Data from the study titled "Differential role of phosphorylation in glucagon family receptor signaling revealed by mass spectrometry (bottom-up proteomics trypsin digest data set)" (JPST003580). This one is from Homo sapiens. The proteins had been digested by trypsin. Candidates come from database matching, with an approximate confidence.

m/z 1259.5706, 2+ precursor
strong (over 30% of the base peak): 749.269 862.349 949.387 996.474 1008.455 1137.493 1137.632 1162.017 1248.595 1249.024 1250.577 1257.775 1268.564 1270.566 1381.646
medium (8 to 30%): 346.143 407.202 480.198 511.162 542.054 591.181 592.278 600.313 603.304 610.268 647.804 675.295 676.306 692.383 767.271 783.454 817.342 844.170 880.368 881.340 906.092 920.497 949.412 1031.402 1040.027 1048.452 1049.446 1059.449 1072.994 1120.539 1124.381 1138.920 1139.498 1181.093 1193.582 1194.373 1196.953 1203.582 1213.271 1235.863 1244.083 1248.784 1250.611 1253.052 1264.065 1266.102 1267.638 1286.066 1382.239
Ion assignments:
- 675.30: y5
- 1008.46: y7 +FW
- 1268.56: y9 +PY
- 1381.65: y10 +L
- 767.27: b6
- 880.37: b7 +L
- 1137.49: b10 +SVA
- 1250.58: b11 +L
- 749.27: b6-H2O
- 862.35: b7-H2O
- 949.39: b8-H2O
- 1048.45: b9-H2O
- 1049.45: b9-NH3
Plausible peptides:
* (cam)-YSNEDTLSVALPYFWEHFDK | 25%